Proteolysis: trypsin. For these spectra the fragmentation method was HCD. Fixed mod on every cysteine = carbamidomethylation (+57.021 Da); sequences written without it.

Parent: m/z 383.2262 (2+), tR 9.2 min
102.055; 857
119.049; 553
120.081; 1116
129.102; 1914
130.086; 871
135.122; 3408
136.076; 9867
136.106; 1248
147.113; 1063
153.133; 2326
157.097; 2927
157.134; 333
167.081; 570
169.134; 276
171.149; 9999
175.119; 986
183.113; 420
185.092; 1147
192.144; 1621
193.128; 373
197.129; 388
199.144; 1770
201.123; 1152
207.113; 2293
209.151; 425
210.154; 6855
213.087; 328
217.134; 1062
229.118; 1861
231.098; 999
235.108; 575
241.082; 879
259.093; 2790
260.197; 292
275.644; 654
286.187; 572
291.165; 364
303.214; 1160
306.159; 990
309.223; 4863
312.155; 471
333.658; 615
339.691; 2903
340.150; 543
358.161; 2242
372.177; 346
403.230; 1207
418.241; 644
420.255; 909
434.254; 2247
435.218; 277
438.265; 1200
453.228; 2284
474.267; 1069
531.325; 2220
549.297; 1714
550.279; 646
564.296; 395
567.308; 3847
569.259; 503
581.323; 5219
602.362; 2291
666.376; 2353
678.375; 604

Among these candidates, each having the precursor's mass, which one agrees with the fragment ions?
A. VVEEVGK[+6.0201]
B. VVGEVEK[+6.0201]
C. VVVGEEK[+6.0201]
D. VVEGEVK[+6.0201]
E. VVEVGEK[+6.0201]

Best fit: A

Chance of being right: 99%
Explained peaks: 171.149 a2, 210.154 y2, 309.223 y3, 567.308 y5, 135.122 y1-H2O, 666.376 y6, 153.133 y1, 358.161 int(VEE), 199.144 b2, 549.297 y5-H2O, 192.144 y2-H2O, 136.106 y1-NH3, 438.265 y4, 420.255 y4-H2O, 102.055 immonium E, 275.644 y5-NH3^2+, 550.279 y5-NH3, 340.150 int(VEE-H2O), 193.128 y2-NH3